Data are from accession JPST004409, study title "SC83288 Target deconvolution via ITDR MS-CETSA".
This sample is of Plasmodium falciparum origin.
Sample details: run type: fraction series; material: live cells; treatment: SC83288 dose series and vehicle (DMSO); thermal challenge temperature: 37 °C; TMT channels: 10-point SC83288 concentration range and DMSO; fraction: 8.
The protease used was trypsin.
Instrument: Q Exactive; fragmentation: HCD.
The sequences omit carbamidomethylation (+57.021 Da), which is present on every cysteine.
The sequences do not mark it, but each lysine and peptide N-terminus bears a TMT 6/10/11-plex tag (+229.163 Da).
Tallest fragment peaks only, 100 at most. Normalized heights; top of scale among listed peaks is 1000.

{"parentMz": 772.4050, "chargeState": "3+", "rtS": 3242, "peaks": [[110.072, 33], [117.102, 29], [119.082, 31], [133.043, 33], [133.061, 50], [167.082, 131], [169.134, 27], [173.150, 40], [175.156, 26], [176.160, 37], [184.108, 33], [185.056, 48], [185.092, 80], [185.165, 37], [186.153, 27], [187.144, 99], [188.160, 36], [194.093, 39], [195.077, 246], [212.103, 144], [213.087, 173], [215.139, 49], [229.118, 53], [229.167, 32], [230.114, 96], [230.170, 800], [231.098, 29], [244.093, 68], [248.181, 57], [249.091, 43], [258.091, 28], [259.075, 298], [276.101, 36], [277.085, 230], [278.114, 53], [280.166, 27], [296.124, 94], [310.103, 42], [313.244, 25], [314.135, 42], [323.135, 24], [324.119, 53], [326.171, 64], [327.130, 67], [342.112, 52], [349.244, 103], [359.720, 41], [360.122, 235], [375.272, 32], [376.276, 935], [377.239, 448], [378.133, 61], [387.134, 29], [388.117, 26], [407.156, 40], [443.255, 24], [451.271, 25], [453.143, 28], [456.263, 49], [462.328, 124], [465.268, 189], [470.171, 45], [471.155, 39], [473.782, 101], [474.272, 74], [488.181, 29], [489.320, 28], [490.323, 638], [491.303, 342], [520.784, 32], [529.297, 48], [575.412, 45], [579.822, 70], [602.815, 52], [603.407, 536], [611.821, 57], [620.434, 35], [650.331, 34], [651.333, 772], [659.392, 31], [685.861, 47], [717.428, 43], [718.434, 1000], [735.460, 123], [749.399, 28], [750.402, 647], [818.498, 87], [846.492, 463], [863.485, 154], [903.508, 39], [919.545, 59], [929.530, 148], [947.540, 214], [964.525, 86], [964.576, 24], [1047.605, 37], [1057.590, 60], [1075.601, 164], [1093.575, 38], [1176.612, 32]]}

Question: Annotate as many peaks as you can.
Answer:
ion	m/z
b4	718.434
y1	376.276
intact tag	230.170
y3	651.333
y4	750.402
b2	490.323
b3	603.407
b5	846.492
b1	377.239
y2	491.303
internal M[+15.9949]E-H2O	259.075
internal M[+15.9949]ET-H2O	360.122
internal M[+15.9949]E	277.085
b6	947.540
internal ET-H2O	213.087
b7	1075.601
y5	863.485
b6-H2O	929.530
internal QT-H2O	212.103
a2	462.328
a1	349.244
internal TI-CO	187.144
internal QT	230.114
a5	818.498
y6	964.525
y2-NH3	474.272
internal DQ	244.093
y3²⁺	326.171
internal M[+15.9949]ET	378.133
b7-H2O	1057.590
a6	919.545
internal LD	229.118
internal TI	215.139
a3	575.412
internal M[+15.9949]E-CO	249.091
y7	1093.575
a7	1047.605
internal QM[+15.9949]	276.101
Imm-C(cam)	133.043
y8-CH4SO	1176.612
internal ET	231.098

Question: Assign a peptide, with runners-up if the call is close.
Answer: FILDQTQM[+15.9949]ETIVCDK (confidence 0.99)